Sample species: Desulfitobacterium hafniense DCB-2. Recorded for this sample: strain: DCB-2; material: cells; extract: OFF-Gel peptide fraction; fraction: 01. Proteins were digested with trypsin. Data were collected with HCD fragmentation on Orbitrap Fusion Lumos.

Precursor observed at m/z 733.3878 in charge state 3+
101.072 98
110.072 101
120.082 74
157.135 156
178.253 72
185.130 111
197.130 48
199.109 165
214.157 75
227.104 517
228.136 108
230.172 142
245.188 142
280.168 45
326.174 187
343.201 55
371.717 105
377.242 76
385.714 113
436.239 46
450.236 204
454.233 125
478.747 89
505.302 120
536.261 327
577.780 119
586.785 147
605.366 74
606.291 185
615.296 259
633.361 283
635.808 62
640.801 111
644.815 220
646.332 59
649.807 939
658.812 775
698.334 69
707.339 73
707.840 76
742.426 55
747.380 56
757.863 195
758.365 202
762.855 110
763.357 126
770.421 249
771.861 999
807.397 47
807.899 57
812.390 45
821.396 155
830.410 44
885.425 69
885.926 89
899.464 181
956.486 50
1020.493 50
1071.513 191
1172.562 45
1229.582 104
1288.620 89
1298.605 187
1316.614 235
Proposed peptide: [+229.1629]-FQQHEGDTGSPEVQIALL
Estimated confidence: 0.99
Alternatives: none in contention
Modifications: a TMT 6/10/11-plex tag on the N-terminus
Monoisotopic mass: 2197.1218 Da
Matched intensity: 85%
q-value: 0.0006
From protein: Small ribosomal subunit protein uS15 (rpsO, Q24UJ1)
Observed mass: 2197.142 Da
Peptide ends: one end was not made by the enzyme
Order taken from the database: I15-A16
Identified fragments:
b12++	771.86
b10-H2O++	649.81
b10++	658.81
PE internal	227.10
b7++	536.26
b3	633.36
b9++	615.30
b4	770.42
b10	1316.61
b5++	450.24
b7	1071.51
PEV internal	326.17
b10-H2O	1298.61
b9-H2O++	606.29
b5	899.46
PE-CO internal	199.11
IA-CO internal	157.14
b13++	821.40
b8++	586.79
intact tag	230.17
y2	245.19
b12-H2O++ isotope	763.36
PEVQ internal	454.23
b2	505.30
b8-H2O++	577.78
b4++	385.71
IA internal	185.13
b12-H2O++	762.86
VQ internal	228.14
b9	1229.58
immonium H	110.07
immonium Q	101.07
b6++	478.75
b14++ isotope	885.93
a10	1288.62
b11++ isotope	707.84
b1	377.24
a3	605.37
immonium F	120.08
b11++	707.34
b14++	885.43
b11-H2O++	698.33
a4	742.43
b6	956.49
b13-H2O++	812.39
b8	1172.56